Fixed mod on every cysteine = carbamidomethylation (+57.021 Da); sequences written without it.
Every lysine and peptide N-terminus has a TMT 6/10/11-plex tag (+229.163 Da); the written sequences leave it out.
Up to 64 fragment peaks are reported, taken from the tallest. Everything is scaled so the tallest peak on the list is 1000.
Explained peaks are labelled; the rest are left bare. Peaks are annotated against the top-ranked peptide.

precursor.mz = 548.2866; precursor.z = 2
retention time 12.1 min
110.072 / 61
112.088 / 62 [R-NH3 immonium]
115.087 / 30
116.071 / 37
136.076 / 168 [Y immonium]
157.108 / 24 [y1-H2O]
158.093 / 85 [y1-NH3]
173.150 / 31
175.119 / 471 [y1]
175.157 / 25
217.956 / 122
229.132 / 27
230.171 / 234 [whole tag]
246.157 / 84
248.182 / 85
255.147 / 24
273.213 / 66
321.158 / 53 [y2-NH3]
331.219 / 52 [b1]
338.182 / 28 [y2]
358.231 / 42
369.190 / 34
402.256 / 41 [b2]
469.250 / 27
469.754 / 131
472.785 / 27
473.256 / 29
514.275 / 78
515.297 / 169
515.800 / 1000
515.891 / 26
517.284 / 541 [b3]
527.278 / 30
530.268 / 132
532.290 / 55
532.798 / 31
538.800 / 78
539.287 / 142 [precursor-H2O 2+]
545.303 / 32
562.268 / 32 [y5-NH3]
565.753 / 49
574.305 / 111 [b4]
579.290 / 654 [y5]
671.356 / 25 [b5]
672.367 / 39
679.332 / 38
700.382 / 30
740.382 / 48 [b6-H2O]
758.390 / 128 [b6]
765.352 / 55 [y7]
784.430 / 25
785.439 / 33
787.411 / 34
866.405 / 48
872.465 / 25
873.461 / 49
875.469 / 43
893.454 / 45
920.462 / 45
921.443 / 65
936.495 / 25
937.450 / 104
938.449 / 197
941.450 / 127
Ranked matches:
- TADGPSYR, probability 99%
PTMs: only the fixed ones | Chemical formula: C44[13C]4H75N12[15N]O16 | Calculated monoisotopic mass: 1094.5559 Da | Mass error: +2.5 ppm | Share of listed intensity explained: 46% | Bonds covered: 7 of 7 | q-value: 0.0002 | Residues whose order the peaks leave open: none

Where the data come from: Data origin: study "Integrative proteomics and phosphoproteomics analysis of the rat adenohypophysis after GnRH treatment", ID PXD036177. Source species: Rattus norvegicus. Experimental condition: material: adenohypophysis; multiplexed conditions: negative control and GnRH (gonadorelin) treated. Cleaved with trypsin. Spectra were recorded on Q Exactive HF using HCD fragmentation.